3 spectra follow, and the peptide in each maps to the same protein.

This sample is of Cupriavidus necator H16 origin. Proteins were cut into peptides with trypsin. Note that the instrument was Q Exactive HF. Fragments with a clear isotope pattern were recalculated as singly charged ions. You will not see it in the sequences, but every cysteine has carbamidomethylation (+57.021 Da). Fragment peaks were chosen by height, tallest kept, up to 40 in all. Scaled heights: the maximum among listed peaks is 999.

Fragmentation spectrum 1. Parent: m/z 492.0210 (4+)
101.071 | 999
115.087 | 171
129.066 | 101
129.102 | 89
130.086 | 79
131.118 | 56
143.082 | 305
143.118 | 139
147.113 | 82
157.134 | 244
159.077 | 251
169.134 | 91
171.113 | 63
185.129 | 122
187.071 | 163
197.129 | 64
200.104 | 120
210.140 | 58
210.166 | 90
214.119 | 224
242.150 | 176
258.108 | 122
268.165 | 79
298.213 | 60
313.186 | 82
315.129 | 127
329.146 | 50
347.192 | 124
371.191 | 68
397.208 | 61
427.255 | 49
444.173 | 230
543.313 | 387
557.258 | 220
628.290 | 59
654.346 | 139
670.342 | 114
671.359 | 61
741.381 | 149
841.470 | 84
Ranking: {"DAQELLAIQAAAVQPVAEK": "99%"}
Assignments: y1 at 147.113, y3 at 347.192, y5 at 543.313, y8 at 841.470, b2 at 187.071, b3 at 315.129, b4 at 444.173, b5 at 557.258, b6 at 670.342, b7 at 741.381, y1-H2O at 129.102, y1-NH3 at 130.086, y6-NH3 at 654.346, a2 at 159.077, internal-AAA at 214.119, internal-AAV at 242.150, internal-PVA at 268.165, internal-LLA at 298.213, internal-AIQ at 313.186, internal-AQE at 329.146, internal-QEL at 371.191, internal-PVAE at 397.208, internal-ELLA at 427.255, immonium Q at 101.071

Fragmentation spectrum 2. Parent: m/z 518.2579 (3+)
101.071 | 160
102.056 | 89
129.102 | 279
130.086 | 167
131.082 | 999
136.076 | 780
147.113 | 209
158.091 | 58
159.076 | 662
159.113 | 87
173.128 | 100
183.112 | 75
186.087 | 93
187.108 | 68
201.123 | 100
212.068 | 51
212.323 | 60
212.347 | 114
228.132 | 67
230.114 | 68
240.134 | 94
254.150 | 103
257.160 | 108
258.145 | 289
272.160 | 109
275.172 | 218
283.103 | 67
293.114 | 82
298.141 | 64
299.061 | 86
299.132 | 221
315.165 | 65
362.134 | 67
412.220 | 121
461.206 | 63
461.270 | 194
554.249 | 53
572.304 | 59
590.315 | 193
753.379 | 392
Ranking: {"SAISAANNAYESVQK": "99%"}
Assignments: y1 at 147.113, y2 at 275.172, y4 at 461.270, y5 at 590.315, y6 at 753.379, b2 at 159.076, b3 at 272.160, y1-H2O at 129.102, y1-NH3 at 130.086, y2-H2O at 257.160, y2-NH3 at 258.145, y5-H2O at 572.304, b3-H2O at 254.150, b5-H2O at 412.220, a2 at 131.082, internal-AN-CO at 158.091, internal-SV-CO at 159.113, internal-IS-CO at 173.128, internal-IS-H2O at 183.112, internal-AN at 186.087, internal-SV at 187.108, internal-IS at 201.123, internal-VQ at 228.132, internal-SAA at 230.114, internal-YE at 293.114, internal-SVQ at 315.165, immonium Q at 101.071, immonium E at 102.056, immonium Y at 136.076

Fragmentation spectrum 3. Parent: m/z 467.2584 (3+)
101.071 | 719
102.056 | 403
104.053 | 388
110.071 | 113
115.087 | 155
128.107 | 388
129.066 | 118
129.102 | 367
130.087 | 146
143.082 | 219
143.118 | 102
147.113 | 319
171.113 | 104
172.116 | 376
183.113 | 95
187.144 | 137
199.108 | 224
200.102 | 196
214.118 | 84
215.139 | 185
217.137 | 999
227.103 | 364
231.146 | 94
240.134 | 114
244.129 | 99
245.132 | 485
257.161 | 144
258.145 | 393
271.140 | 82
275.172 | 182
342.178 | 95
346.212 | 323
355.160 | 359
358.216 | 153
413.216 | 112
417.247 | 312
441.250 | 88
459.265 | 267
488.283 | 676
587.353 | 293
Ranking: {"MILTPEQVAAAQK": "99%"}
Assignments: y1 at 147.113, y2 at 275.172, y3 at 346.212, y4 at 417.247, y5 at 488.283, y6 at 587.353, b2 at 245.132, b3 at 358.216, b4 at 459.265, y1-H2O at 129.102, y1-NH3 at 130.087, y2-H2O at 257.161, y2-NH3 at 258.145, b4-H2O at 441.250, a2 at 217.137, internal-AA-CO at 115.087, internal-AA at 143.082, internal-VA-CO at 143.118, internal-VA at 171.113, internal-LT-CO at 187.144, internal-TP at 199.108, internal-AQ at 200.102, internal-AAA at 214.118, internal-LT at 215.139, internal-PE at 227.103, internal-AAQ at 271.140, internal-AAAQ at 342.178, internal-PEQ at 355.160, immonium Q at 101.071, immonium E at 102.056, immonium M at 104.053

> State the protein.
Phasin (phaP1, Q0KBV4).

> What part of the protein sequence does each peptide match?
MILTPEQVAAAQK (1-13), DAQELLAIQAAAVQPVAEK (60-78), SAISAANNAYESVQK (136-150).

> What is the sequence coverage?
Out of 192 residues, 47; that is 24%.